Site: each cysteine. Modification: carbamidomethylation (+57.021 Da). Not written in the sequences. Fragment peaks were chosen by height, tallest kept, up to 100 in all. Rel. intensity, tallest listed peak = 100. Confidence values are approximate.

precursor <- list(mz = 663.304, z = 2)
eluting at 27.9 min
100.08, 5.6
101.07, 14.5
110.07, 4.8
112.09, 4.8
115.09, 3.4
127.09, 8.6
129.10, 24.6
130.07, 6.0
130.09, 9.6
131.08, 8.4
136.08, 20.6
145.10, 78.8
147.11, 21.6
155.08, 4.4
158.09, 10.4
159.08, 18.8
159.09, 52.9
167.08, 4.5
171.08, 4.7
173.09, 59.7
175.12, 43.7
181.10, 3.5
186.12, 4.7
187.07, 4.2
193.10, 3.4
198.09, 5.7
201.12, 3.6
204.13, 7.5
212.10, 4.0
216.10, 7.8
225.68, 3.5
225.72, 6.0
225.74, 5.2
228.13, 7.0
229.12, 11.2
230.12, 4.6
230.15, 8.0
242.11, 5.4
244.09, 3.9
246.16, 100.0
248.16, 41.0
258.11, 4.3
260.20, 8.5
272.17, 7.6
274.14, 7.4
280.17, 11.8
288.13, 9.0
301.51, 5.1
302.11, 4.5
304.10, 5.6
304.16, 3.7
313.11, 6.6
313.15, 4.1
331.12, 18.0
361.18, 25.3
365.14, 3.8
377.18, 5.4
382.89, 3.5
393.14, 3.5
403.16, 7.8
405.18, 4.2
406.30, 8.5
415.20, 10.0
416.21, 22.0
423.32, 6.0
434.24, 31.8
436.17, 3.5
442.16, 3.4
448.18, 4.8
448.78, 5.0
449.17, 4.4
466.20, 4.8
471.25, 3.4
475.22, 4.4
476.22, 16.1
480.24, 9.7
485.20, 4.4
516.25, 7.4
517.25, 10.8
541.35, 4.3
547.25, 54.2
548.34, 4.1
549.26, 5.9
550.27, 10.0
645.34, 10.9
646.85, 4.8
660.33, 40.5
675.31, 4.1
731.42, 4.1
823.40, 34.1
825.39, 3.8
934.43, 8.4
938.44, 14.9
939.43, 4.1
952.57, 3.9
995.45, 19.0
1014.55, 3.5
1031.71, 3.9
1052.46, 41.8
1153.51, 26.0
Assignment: TATGGDYLADDAR 0.99
Theoretical neutral mass: 1324.5895 Da; Neutral mass: 1324.593 Da; Order not fixed by the main ion series: T1-A2, G5-D6, A9-D10
Fragment annotation: imm R-NH3 (112.09); internal-TG-CO (131.08); imm Y (136.08); a2 (145.10); b2-H2O (155.08); y1-NH3 (158.09); internal-TG (159.08); b2 (173.09); y1 (175.12); internal-AD (187.07); internal-TGG-H2O (198.09); internal-ATG-H2O (212.10); internal-TGG (216.10); internal-ATG (230.12); y2 (246.16); b3 (274.14); b4-H2O (313.15); internal-TGGD (331.12); y3 (361.18); internal-GGDY (393.14); b6-H2O (485.20); y5 (547.25); y6 (660.33); y7 (823.40); y9 (995.45); y10 (1052.46); y11 (1153.51)

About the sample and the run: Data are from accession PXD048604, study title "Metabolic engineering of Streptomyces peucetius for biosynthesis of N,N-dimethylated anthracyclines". Taxon: Streptomyces peucetius subsp. caesius. Proteins were proteolysed with trypsin. Fragmentation was carried out by HCD, with Q Exactive HF as the instrument.